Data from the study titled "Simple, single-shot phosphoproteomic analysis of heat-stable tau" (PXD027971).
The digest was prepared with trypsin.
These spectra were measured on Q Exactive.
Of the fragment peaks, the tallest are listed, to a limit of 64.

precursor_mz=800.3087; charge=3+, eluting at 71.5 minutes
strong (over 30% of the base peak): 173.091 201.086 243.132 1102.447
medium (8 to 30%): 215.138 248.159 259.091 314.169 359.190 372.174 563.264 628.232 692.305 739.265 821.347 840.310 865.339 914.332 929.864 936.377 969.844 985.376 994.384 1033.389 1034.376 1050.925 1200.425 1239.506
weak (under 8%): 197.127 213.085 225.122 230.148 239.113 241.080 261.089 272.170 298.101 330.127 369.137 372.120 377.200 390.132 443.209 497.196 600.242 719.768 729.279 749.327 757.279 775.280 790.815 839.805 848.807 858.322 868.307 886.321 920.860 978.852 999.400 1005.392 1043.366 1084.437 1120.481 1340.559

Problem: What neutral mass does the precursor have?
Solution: 2397.904 Da, calculated as (m/z − 1.00728) × 3.

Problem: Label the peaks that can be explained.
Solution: 201.086 [b2], 1102.447 [y10-H3PO4], 173.091 [a2], 243.132 [EL internal], 215.138 [EL-CO internal], 248.159 [y2], 314.169 [b3], 1200.425 [y10], 563.264 [y5], 259.091 [EE internal], 994.384 [y17-H3PO4^2], 1034.376 [y17-H2O^2], 865.339 [y15-H3PO4^2], 929.864 [y16-H3PO4^2], 1050.925 [y18-H3PO4^2], 372.174 [ELE internal], 914.332 [y15^2], 821.347 [y7], 969.844 [y16-H2O^2], 840.310 [y14-H2O^2 iso1], 359.190 [y3-H2O], 692.305 [y6], 1239.506 [y11-H3PO4], 936.377 [y8], 377.200 [y3], 241.080 [EE-H2O internal], 978.852 [y16^2], 443.209 [b4], 848.807 [y14^2], 390.132 [EEM internal], 1340.559 [y12-H3PO4], 719.768 [y12^2], 1043.366 [y17^2], 839.805 [y14-H2O^2], 1005.392 [y9-H3PO4], 261.089 [EM internal], 775.280 [y13-H2O^2], 230.148 [y2-H2O], 600.242 [b10^2], 372.120 [EEM-H2O internal], 239.113 [TH internal], 497.196 [EETH internal], 225.122 [EL-H2O internal]

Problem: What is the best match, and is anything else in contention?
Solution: AELEEMEETHPS(ph)DEEGEETK 0.99

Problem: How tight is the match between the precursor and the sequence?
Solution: Compared with the calculated m/z (800.3087), the error amounts to 0.0 ppm.

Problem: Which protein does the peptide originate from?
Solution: Microtubule-associated protein 1A (Map1a, P34926, Rattus norvegicus), residues 655 to 674; number of other genes with the same peptide: 2.